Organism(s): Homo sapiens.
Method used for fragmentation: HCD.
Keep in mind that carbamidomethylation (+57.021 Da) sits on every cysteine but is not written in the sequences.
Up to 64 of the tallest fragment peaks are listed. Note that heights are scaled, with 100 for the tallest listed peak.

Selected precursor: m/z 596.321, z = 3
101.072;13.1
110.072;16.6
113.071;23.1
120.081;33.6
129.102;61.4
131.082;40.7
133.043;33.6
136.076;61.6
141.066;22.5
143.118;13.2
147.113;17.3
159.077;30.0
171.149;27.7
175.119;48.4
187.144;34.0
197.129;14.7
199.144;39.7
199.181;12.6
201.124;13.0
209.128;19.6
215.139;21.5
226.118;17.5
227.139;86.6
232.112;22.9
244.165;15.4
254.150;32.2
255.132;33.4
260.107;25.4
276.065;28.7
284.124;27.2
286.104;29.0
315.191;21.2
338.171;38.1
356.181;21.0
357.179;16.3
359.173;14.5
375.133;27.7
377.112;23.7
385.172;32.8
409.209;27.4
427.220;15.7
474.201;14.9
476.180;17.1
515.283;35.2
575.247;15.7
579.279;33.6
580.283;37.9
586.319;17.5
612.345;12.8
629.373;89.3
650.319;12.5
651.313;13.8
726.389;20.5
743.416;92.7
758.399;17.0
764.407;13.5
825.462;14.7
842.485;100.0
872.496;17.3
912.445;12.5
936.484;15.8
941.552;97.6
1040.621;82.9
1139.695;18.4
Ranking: {"GTLTDCVVVVNPQTKR": "almost certain"}
Elemental formula: C75H131N23O25S
From protein: Heterogeneous nuclear ribonucleoprotein A0 (HNRNPA0, Q13151)
Order taken from the database: G1-T2, T4-C6, P12-K15
Ion assignments: y(7)+ (842.485), y(8)+ (941.552), y(6)+ (743.416), y(5)+ (629.373), y(9)+ (1040.621), y(1)+ (175.119), a(2)+ (131.082), C(cam) immonium (133.043), b(3)-H2O+ (254.150), b(2)+ (159.077), int(DCV) (375.133), int(TDC) (377.112), b(2)-H2O+ (141.066), y(5)++ (315.191), y(6)-NH3+ (726.389), y(10)+ (1139.695), int(TDCV) (476.180), y(13)++ (758.399), a(3)+ (244.165), int(DCVV) (474.201), y(7)-NH3+ (825.462), int(CVV) (359.173), Q immonium (101.072), y(5)-NH3+ (612.345)